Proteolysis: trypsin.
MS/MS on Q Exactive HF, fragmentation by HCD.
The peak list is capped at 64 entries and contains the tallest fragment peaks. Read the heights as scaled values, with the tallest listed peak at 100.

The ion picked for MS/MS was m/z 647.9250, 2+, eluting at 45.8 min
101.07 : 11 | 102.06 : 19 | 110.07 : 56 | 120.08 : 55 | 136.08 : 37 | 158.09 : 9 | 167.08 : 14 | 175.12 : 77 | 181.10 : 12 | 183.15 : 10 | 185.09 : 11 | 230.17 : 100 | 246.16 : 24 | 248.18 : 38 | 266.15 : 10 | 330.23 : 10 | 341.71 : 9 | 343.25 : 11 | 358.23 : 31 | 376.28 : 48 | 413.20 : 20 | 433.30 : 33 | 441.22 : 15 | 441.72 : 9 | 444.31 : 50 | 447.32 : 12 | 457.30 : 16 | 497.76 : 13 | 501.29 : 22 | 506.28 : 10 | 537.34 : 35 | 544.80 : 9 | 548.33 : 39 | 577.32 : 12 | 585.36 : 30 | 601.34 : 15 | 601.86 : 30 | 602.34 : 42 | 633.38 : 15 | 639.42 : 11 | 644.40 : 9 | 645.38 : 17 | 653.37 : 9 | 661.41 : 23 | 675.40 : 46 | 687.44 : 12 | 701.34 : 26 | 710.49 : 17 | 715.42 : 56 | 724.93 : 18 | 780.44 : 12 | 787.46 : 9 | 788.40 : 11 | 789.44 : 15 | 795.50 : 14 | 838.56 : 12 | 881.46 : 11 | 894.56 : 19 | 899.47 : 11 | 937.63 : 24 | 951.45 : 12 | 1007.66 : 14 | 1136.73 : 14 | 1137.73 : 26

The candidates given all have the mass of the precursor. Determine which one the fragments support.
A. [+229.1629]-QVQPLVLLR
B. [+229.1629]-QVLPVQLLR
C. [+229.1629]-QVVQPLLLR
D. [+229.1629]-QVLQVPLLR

Candidate A. Matched fragment ions of the b and y series: 10 for A, 7 for B, 7 for C and 7 for D.

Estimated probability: 0.99
Peak identities: 101.07 is imm Q; 158.09 is y1-NH3; 175.12 is y1; 230.17 is whole tag; 330.23 is a1; 358.23 is b1; 457.30 is b2; 585.36 is b3; 639.42 is p-NH3(2+); 710.49 is y6; 795.50 is b5; 838.56 is y7; 894.56 is b6; 937.63 is y8; 1007.66 is b7